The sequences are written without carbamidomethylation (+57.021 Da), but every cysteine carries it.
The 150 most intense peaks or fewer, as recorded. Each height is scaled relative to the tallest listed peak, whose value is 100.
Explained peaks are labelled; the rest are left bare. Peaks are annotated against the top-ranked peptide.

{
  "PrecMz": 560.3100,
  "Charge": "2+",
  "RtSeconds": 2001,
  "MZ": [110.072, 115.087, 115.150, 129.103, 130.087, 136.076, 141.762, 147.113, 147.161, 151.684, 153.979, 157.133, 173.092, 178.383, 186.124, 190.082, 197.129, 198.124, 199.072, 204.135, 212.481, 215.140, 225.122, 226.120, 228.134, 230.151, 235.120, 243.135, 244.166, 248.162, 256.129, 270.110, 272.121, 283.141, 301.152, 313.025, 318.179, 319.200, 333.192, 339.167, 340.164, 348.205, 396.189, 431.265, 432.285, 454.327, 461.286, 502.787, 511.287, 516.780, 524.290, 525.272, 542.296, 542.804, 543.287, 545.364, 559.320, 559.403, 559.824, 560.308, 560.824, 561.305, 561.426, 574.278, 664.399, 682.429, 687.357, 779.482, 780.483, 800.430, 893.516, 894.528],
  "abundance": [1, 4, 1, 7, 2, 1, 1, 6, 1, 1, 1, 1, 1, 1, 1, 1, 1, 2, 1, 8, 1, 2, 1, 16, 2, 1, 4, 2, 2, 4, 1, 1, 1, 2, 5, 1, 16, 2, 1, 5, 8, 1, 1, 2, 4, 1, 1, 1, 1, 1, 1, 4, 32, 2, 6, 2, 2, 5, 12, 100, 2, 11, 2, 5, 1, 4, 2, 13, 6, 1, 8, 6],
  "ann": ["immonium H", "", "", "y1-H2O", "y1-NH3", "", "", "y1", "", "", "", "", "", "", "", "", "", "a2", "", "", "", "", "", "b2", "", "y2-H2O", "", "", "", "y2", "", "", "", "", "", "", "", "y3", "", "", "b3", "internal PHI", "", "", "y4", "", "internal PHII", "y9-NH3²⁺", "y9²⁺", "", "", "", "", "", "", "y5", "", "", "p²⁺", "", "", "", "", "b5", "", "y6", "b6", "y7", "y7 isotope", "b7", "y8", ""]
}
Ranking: {"PQNPHIIATK as its M+1 isotope": "fairly high, 90%"}
Modifications: none | Chemical formula: C50H83N15O14 | Theoretical neutral mass: 1117.6244 Da | Matched intensity: 30% | Source protein: Histone-binding protein RBBP7 (RBBP7, Q16576) | Protein positions: 133-142 | Species: Homo sapiens | Neutral mass: 1118.605 Da (M+1 peak)

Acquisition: The analysed material came from Homo sapiens. The fragments were produced by HCD.